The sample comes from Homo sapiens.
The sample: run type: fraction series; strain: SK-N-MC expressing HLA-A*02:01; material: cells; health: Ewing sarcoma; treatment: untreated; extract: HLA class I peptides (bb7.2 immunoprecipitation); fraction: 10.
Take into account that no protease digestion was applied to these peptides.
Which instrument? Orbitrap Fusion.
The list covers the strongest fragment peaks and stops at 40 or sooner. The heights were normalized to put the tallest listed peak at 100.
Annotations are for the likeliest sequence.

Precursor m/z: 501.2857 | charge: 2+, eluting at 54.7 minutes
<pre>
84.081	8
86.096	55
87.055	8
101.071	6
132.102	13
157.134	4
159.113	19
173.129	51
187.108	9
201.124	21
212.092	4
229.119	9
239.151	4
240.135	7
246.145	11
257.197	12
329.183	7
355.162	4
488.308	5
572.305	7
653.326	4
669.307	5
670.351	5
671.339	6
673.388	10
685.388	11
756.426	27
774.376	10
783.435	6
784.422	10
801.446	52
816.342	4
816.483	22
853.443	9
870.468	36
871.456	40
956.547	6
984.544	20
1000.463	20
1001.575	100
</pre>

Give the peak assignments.
132.10 y1+, 246.15 y2+, 673.39 y6+, 801.45 y7+, 201.12 b2+, 329.18 b3+, 572.31 b5+, 685.39 b6+, 756.43 b7+, 870.47 b8+, 229.12 y2-NH3+, 783.44 y7-H2O+, 784.42 y7-NH3+, 853.44 b8-NH3+, 173.13 a2+, 84.08 immonium K-NH3, 86.10 immonium L/I, 87.06 immonium N, 101.07 immonium Q

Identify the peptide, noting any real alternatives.
SIQKDLANI, 99%

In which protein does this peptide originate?
Vigilin (HDLBP, Q00341), residues 645 to 653.

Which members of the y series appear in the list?
y1, y2, y6 and y7.

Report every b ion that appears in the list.
b2, b3, b5, b6, b7 and b8.